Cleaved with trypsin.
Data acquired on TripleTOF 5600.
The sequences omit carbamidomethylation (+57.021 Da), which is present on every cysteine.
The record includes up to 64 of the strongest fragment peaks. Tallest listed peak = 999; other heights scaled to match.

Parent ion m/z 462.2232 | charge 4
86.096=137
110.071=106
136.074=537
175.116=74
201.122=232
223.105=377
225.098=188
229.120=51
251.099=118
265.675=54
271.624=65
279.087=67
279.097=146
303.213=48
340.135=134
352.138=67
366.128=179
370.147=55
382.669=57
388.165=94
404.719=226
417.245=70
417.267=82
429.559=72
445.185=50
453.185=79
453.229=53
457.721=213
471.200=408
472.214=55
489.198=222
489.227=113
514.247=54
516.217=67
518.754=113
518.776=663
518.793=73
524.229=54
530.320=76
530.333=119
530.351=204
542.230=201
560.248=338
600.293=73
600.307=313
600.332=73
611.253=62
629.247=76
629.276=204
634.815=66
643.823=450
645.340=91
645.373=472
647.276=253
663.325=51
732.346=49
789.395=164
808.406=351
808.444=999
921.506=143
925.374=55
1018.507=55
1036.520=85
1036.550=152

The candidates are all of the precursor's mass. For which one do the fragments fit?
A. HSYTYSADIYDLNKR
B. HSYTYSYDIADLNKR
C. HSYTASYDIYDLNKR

C. The b and y ion matches total 14 for A, 8 for B and 19 for C.

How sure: secure
Peak assignments: 86.096 (imm L/I), 110.071 (imm H), 136.074 (imm Y), 175.116 (y1), 201.122 (internal-DI-28), 225.098 (b2), 229.120 (internal-DI), 265.675 (y4^2+), 271.624 (b5-18^2+), 279.097 (internal-YD), 303.213 (y2), 366.128 (internal-SYD), 370.147 (b3-18), 388.165 (b3), 404.719 (y6^2+), 429.559 (y10^3+), 453.229 (y11^3+), 457.721 (precursor-18^4+), 471.200 (b4-18), 518.776 (y8^2+), 530.333 (y4), 542.230 (b5-18), 560.248 (b5), 600.307 (y9^2+), 629.276 (b6-18), 634.815 (y10-18^2+), 643.823 (y10^2+), 645.373 (y5), 647.276 (b6), 808.444 (y6), 921.506 (y7), 925.374 (b8), 1036.550 (y8)